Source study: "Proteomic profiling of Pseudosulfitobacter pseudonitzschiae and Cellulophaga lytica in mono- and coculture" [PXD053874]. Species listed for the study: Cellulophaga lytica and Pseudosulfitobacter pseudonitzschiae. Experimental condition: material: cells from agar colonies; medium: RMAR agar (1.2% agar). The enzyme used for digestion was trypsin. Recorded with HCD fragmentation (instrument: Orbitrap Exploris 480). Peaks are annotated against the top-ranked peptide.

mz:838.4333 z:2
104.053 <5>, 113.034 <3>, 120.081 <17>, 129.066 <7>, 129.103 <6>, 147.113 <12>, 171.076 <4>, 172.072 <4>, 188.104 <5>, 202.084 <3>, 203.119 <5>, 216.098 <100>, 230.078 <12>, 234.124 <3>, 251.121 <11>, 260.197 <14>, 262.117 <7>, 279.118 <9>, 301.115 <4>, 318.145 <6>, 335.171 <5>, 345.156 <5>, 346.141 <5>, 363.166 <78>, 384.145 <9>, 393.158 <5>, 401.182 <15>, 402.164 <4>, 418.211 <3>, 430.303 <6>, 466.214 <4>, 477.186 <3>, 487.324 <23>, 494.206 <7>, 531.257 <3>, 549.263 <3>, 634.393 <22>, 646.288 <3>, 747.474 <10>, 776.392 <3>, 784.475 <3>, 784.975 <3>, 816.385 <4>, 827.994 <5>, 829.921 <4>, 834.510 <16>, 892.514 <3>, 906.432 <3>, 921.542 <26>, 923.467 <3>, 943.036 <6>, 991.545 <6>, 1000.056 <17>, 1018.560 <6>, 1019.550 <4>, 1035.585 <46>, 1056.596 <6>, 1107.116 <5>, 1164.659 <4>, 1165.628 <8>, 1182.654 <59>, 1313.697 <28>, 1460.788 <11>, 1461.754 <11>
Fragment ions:
* 147.11 = y1
* 260.20 = y2
* 430.30 = y4
* 487.32 = y5
* 634.39 = y6
* 747.47 = y7
* 834.51 = y8
* 921.54 = y9
* 1035.59 = y10
* 1182.65 = y11
* 1313.70 = y12
* 216.10 = b2
* 363.17 = b3
* 494.21 = b4
* 129.10 = y1-H2O
* 1018.56 = y10-NH3
* 1165.63 = y11-NH3
* 345.16 = b3-H2O
* 346.14 = b3-NH3
* 477.19 = b4-NH3
* 188.10 = a2
* 335.17 = a3
* 466.21 = a4
* 829.92 = p-NH3++
* 202.08 = internal-NS
* 234.12 = internal-NF-CO
* 251.12 = internal-FM-CO
* 262.12 = internal-NF
* 279.12 = internal-FM
* 393.16 = internal-NFM
* 104.05 = imm M
* 120.08 = imm F
Top candidate: TNFMFNSSLFGGIIK
Confidence: very high
Elemental formula: C78H118N18O21S; Calculated monoisotopic mass: 1674.8440 Da; Precursor error: +4.8 ppm; Explained intensity: 75%; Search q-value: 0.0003; Observed mass: 1674.852 Da